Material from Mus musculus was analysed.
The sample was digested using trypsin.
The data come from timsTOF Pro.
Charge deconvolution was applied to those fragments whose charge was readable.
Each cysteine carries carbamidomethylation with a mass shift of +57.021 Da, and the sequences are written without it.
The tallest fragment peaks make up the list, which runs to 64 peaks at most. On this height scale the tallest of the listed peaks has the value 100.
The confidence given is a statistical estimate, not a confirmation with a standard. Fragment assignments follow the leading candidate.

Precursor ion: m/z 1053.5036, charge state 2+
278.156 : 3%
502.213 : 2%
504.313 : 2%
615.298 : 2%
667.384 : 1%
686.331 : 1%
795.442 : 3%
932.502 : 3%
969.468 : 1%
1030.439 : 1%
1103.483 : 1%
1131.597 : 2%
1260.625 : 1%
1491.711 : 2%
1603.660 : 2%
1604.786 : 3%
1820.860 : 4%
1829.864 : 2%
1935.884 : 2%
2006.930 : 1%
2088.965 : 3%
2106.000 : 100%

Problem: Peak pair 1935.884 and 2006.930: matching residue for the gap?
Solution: Peak-to-peak difference 71.046; matches alanine (A), residue mass 71.037.

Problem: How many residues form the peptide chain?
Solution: Number of residues: 18.

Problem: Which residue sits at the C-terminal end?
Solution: K, that is, lysine.

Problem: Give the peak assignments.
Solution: y(2) = 278.156; y(4) = 504.313; y(5) = 667.384; y(6) = 795.442; y(7) = 932.502; y(9) = 1131.597; y(10) = 1260.625; y(12) = 1491.711; y(13) = 1604.786; y(15) = 1820.860; y(16) = 1935.884; y(17) = 2006.930; b(5) = 502.213; b(6) = 615.298; b(7) = 686.331; b(10) = 1103.483; precursor = 2106.000

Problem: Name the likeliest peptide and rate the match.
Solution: VADSELACEQAHQYLIMK
Match probability: 99%

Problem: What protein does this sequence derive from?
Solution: EF-hand calcium-binding domain-containing protein 6 (Efcab6, Q6P1E8), residues 849 to 866.

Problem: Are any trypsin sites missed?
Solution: No site was missed.